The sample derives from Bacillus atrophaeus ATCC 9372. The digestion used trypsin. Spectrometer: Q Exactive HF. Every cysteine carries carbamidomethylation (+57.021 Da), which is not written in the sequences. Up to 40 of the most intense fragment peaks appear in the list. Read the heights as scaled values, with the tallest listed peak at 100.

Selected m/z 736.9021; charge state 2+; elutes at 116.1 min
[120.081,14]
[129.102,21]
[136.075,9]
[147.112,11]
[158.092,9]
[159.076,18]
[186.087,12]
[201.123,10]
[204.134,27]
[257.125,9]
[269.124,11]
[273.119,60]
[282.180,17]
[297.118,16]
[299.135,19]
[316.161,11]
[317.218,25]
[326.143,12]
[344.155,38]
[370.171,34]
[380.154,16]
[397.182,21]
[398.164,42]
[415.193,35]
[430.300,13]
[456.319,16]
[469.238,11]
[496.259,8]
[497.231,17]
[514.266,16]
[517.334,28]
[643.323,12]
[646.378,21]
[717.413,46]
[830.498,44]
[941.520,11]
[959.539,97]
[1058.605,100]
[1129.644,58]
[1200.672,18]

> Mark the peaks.
129.102 (y1-H2O), 147.112 (y1), 158.092 (int NA-CO), 159.076 (b2), 186.087 (int NA), 201.123 (int SL), 204.134 (y2), 257.125 (int NAA), 273.119 (b3), 316.161 (a4), 317.218 (y3), 326.143 (b4-H2O), 344.155 (b4), 397.182 (b5-H2O), 398.164 (b5-NH3), 415.193 (b5), 430.300 (y4), 497.231 (b6-NH3), 514.266 (b6), 517.334 (y5), 646.378 (y6), 717.413 (y7), 830.498 (y8), 941.520 (y9-H2O), 959.539 (y9), 1058.605 (y10), 1129.644 (y11), 1200.672 (y12)

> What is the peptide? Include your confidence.
TGNAAVELAESLLGK
Confidence: 0.99
Alternative assignments: none found

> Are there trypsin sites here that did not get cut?
Count: 0.